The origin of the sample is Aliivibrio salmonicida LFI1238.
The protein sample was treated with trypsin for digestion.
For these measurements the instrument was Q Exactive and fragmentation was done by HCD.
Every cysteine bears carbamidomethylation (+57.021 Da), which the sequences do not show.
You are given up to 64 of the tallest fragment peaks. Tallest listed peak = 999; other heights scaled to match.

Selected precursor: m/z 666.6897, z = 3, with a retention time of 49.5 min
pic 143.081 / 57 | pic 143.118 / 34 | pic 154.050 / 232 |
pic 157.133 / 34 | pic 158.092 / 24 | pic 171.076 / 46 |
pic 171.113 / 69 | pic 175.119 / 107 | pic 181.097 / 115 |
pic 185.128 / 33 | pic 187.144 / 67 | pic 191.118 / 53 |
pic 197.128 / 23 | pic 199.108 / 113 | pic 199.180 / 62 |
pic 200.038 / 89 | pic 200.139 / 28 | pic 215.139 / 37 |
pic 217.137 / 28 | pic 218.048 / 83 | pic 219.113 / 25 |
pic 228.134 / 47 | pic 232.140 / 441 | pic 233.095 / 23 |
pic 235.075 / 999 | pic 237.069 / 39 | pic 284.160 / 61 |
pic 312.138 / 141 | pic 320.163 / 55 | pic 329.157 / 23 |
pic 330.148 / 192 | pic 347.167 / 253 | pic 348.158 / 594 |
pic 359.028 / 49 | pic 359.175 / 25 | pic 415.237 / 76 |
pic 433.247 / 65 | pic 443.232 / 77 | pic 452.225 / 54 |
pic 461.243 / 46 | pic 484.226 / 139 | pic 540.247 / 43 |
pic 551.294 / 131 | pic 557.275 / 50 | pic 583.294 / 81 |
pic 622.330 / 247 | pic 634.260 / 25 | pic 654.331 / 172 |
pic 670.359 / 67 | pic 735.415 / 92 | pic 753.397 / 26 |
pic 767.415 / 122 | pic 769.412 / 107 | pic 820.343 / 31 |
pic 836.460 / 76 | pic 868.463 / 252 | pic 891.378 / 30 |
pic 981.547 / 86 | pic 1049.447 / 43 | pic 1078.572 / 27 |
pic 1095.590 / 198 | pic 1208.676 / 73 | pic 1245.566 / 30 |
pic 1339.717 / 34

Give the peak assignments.
175.12 [y1], 232.14 [y2], 347.17 [y3], 484.23 [y4], 583.29 [y5], 654.33 [y6], 767.42 [y7], 868.46 [y8], 981.55 [y9], 1095.59 [y10], 1208.68 [y11], 1339.72 [y12], 670.36 [y12^2], 769.41 [y14^2], 235.08 [b2], 348.16 [b3], 461.24 [b4], 158.09 [y1-NH3], 329.16 [y3-H2O], 1078.57 [y10-NH3], 171.08 [b2-CH4SO], 284.16 [b3-CH4SO], 330.15 [b3-H2O], 443.23 [b4-H2O], 320.16 [a3], 433.25 [a4], 143.12 [internal-AV-CO], 157.13 [internal-IA-CO], 171.11 [internal-AV], 181.10 [internal-PT-H2O], 185.13 [internal-IA], 187.14 [internal-LT-CO], 197.13 [internal-LT-H2O], 199.11 [internal-PT], 200.14 [internal-IN-CO], 215.14 [internal-LT], 228.13 [internal-IN], 233.10 [internal-TM], 359.18 [internal-MIN], 557.28 [internal-PTMIN]

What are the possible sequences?
1) SM(ox)IIPTMINLTIAVHN(deam)GR | firm, 99%

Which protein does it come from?
Small ribosomal subunit protein uS19 (rpsS, B6EPS9), residues 38 to 55.

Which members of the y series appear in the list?
y1, y2, y3, y4, y5, y6, y7, y8, y9, y10, y11, y12 and y14.

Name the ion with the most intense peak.
The ion b2 gives the peak at m/z 235.075; it corresponds to the first 2 residues (SM), charge 1+.